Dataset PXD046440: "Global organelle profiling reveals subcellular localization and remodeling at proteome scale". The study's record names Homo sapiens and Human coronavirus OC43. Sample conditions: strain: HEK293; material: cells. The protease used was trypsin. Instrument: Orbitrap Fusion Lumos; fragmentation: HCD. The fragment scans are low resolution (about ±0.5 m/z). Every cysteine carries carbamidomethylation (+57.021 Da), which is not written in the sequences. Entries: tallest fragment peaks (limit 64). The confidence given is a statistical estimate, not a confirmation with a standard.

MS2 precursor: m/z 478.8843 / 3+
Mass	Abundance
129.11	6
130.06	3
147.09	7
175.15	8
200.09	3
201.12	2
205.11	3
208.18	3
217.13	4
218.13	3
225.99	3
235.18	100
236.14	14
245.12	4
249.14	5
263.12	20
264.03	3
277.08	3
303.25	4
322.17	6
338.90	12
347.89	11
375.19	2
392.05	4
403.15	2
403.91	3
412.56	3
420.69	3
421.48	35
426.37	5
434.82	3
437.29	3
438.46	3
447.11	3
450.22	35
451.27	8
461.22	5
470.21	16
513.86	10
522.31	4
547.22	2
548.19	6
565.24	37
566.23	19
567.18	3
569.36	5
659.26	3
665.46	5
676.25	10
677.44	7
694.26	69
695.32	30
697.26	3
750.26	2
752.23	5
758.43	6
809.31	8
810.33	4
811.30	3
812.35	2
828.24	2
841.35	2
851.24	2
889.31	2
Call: SSSFHDDHFLSR
P(correct): 90%
Calculated mass: 1433.6324 Da; Intensity explained: 10%; Backbone bonds with an ion: 6 of 11; Protein: Centrosomal protein of 112 kDa (CEP112, Q8N8E3); Residues: 240-251; Observed mass: 1433.631 Da
Peaks accounted for: y3 = 375.19 | y4 = 522.31 | y5 = 659.26 | y7 = 889.31 | y8 2+ = 513.86 | y11 3+ = 450.22 | a2 = 147.09